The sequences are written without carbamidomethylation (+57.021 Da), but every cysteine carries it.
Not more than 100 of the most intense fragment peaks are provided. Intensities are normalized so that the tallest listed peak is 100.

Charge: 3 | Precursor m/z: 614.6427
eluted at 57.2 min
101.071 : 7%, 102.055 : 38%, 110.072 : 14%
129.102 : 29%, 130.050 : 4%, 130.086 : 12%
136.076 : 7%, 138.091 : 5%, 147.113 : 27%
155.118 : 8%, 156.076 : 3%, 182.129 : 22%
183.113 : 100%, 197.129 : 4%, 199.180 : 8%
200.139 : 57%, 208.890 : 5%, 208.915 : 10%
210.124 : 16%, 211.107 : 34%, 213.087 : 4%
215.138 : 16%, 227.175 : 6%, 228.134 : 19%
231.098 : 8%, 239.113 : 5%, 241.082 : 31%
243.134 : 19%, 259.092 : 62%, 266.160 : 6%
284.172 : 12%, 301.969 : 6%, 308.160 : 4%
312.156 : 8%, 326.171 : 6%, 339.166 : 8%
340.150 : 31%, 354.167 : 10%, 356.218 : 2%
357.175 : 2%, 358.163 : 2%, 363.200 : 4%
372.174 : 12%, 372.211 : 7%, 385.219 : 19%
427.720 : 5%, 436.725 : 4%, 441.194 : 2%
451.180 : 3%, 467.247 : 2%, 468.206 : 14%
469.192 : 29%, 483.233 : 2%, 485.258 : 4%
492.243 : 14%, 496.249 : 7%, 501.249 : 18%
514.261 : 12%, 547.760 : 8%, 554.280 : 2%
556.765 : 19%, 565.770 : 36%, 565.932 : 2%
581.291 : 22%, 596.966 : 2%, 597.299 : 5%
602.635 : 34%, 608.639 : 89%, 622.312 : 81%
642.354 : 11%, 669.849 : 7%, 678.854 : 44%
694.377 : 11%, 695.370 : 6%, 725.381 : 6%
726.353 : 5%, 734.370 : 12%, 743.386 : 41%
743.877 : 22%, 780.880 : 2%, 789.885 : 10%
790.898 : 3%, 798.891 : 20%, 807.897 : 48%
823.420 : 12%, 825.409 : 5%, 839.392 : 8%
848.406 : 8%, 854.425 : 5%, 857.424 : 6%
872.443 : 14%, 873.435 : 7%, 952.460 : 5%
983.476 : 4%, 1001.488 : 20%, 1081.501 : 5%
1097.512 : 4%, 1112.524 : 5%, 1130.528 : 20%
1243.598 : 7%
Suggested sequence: QVEEILEEETKETHK
Confidence in the match: confident, 99%
Precursor mass error: +0.5 ppm
Intensity explained: 76%
Backbone bonds with an ion: 14 of 14
Measured neutral mass: 1840.906 Da
Residues whose order the peaks leave open: none
Identified fragments: prec-H2O 3+ 608.639, y10 2+ 622.312, internal EE 259.092, a2 200.139, y13 2+ 807.897, y11 2+ 678.854, imm. E 102.055, y9 2+ 565.770, b2-NH3 211.107, b3-NH3 340.150, internal EE-H2O 241.082, b4-NH3 469.192, y1-H2O 129.102, y1 147.113, b5-H2O 581.291, y13-H2O 2+ 798.891, y8 1001.488, y9 1130.528, y3 385.219, internal EI 243.134, y9-H2O 2+ 556.765, b2 228.134, y8 2+ 501.249, b2-H2O 210.124, internal EI-CO 215.138, imm. H 110.072, b4-H2O 468.206, y7 872.443, y8-H2O 2+ 492.243, y2 284.172, y1-NH3 130.086, y4 514.261, internal EEI 372.174, y12-H2O 2+ 734.370, b7-H2O 823.420, y5 642.354, b6-H2O 694.377, internal EEI-H2O 354.167, b3-H2O 339.166, internal ET 231.098, b14-H2O 2+ 839.392, b14 2+ 848.406, internal IL-CO 199.180, a1 101.071, y11-H2O 2+ 669.849, y4-H2O 496.249, y6 2+ 372.211, internal IL 227.175, y2-H2O 266.160, y14 2+ 857.424, y7-H2O 2+ 427.720, y9-H2O 1112.524, b8-H2O 952.460, b9-H2O 1081.501, internal TH 239.113, y7-H2O 854.425, internal EEIL 485.258, y8-H2O 983.476, y6-H2O 2+ 363.200, y7 2+ 436.725, internal ET-H2O 213.087, internal EIL 356.218, internal VEE 358.163, b3 357.175

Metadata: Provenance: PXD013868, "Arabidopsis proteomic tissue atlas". The sample is from Arabidopsis thaliana. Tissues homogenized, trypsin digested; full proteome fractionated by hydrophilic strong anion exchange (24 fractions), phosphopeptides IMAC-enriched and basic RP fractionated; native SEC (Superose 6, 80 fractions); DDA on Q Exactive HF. The protein sample was treated with trypsin for digestion. Acquired on Q Exactive HF with HCD.